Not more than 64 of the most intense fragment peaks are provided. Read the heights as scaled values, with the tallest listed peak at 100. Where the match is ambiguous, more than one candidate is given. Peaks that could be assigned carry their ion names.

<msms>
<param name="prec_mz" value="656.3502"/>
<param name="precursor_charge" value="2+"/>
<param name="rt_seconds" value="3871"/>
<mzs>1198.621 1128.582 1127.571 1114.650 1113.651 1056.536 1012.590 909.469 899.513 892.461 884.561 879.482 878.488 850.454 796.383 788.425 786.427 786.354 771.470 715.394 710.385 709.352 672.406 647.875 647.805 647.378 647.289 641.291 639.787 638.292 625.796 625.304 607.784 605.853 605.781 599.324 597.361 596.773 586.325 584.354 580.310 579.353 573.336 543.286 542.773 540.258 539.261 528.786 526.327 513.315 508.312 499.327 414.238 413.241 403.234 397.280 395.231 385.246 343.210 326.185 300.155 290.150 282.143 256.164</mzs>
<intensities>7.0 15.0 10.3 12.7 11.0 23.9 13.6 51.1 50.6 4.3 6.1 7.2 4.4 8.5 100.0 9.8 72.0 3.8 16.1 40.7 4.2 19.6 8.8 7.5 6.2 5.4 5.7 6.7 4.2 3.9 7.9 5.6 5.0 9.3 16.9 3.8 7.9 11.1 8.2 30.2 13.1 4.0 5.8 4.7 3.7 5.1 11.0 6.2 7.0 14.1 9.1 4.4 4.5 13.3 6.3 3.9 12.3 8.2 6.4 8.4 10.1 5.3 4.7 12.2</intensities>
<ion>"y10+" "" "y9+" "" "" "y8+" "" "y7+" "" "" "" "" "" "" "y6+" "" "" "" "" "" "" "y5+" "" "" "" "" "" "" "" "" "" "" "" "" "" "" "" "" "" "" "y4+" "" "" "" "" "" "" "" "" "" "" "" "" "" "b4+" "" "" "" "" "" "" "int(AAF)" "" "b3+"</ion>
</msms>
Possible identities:
  LAAFISEYELR, 99%
PTMs: none
Theoretical neutral mass: 1310.6871 Da
Share of listed intensity explained: 30%
Bonds covered: 7 of 10
Neutral mass: 1310.686 Da
Probably mixed in: TPTIIAMAGLPAR, charge 2, m/z 656.38; its peaks: b3+ 300.155, y3+ 343.210, b4+ 413.241, y5+ 513.315, b5+ 526.327, y6+ 584.354, b6+ 597.361, y7+ 715.394, y8+ 786.427, y9+ 899.513, y11+ 1113.651

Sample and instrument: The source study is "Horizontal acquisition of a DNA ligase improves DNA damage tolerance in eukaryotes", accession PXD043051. Organism(s): Adineta vaga. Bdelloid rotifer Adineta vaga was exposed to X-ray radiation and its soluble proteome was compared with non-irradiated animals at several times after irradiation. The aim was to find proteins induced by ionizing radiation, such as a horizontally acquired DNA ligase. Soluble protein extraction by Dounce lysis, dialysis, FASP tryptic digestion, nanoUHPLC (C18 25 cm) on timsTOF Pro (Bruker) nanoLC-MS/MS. Conditions of this sample: material: whole animal soluble protein extract. Digestion: trypsin. Mass spectrometer: timsTOF Pro.